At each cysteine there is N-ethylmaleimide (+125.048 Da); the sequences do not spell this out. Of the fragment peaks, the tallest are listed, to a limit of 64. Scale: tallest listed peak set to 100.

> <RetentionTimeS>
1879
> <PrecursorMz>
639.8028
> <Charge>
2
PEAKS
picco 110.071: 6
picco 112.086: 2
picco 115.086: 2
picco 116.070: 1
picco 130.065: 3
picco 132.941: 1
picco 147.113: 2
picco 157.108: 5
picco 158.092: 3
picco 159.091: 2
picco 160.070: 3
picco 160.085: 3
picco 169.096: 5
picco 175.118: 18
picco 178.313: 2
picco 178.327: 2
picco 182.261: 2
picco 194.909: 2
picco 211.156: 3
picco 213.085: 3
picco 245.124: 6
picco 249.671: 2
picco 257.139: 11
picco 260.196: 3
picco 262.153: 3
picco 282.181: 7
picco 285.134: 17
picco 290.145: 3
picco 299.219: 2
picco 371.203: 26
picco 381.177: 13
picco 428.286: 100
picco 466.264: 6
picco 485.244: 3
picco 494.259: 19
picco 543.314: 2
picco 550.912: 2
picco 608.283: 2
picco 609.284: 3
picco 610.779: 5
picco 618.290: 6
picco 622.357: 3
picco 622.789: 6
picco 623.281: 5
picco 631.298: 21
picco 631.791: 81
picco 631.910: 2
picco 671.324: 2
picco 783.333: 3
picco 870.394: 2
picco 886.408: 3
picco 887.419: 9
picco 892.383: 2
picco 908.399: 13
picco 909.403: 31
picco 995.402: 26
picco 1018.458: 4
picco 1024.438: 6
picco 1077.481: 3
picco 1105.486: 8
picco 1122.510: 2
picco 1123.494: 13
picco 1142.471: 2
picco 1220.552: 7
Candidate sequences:
1. RVDNWTNMSR [very high, 99%]
Modifications: none
Formula: C52H83N19O17S
Theoretical neutral mass: 1277.5935 Da
Cleavages seen: 7 of 9
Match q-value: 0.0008
Neutral mass: 1277.591 Da
Stretches of unproven order: V2-D3, T6-N7
Assignments:
imm(R-17): 112.086
y1-18: 157.108
y1-17: 158.092
imm(W): 159.091
y1: 175.118
y2-17: 245.124
y2: 262.153
b3: 371.203
b4: 485.244
y5: 608.283
prec-17^2+: 631.298
b5: 671.324
b7: 886.408
y7: 908.399
y9-17: 1105.486
y9: 1122.510

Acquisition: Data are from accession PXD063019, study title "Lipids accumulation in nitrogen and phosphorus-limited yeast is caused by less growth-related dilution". Species listed for the study: Yarrowia lipolytica and Rhodotorula toruloides. Sample conditions: strain: IFO0880; material: cells; method: label-free data-dependent acquisition, Orbitrap Fusion Lumos. Protein digestion was performed with trypsin. Note that fragmentation was by HCD.